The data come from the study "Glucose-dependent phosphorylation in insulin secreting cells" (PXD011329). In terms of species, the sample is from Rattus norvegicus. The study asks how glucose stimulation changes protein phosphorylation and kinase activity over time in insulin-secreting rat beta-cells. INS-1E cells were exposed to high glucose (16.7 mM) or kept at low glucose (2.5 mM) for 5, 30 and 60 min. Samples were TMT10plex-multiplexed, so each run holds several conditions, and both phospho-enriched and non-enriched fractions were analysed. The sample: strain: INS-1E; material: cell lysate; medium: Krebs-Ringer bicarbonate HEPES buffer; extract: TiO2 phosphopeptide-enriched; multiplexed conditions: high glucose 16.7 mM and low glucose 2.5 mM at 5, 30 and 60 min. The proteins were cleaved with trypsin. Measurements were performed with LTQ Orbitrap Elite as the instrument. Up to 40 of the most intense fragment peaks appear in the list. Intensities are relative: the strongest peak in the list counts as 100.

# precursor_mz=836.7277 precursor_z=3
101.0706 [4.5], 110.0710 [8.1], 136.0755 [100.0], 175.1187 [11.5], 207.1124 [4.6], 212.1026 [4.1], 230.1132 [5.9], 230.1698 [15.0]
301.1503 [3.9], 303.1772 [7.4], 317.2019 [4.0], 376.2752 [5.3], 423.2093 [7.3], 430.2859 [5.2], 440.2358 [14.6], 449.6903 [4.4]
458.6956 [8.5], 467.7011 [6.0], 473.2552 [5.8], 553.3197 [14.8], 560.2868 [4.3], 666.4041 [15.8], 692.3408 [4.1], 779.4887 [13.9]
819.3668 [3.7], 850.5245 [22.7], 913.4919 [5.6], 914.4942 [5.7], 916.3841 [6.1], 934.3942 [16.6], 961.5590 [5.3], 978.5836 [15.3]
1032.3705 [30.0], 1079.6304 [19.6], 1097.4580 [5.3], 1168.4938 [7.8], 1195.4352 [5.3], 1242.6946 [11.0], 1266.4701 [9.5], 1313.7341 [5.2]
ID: [TMT6plex]-SS[Phospho]SSGSDDYAYTQALLLHQR
Match probability: 30%
Also possible: [TMT6plex]-SSS[Phospho]SGSDDYAYTQALLLHQR (25%); [TMT6plex]-SSSS[Phospho]GSDDYAYTQALLLHQR (15%); [TMT6plex]-SSSSGS[Phospho]DDYAYTQALLLHQR (15%); anything else (15%)
Explained peaks, taking the likeliest candidate:
- y1, 175.1187
- y2, 303.1772
- y3, 440.2358
- y4, 553.3197
- y5, 666.4041
- y6, 779.4887
- y7, 850.5245
- y8, 978.5836
- y9, 1079.6304
- y10, 1242.6946
- y11, 1313.7341
- b1, 317.2019
- b8, 1032.3705
- b9, 1195.4352
- b10, 1266.4701
- y3-NH3, 423.2093
- y8-NH3, 961.5590
- b3-H3PO4, 473.2552
- b4-H3PO4, 560.2868
- b7-H3PO4, 819.3668
- b8-H3PO4, 934.3942
- b9-H3PO4, 1097.4580
- b10-H3PO4, 1168.4938
- internal-TQ-H2O, 212.1026
- internal-TQ, 230.1132
- internal-TQA, 301.1503
- immonium Q, 101.0706
- immonium H, 110.0710
- immonium Y, 136.0755
- tag ion, 230.1698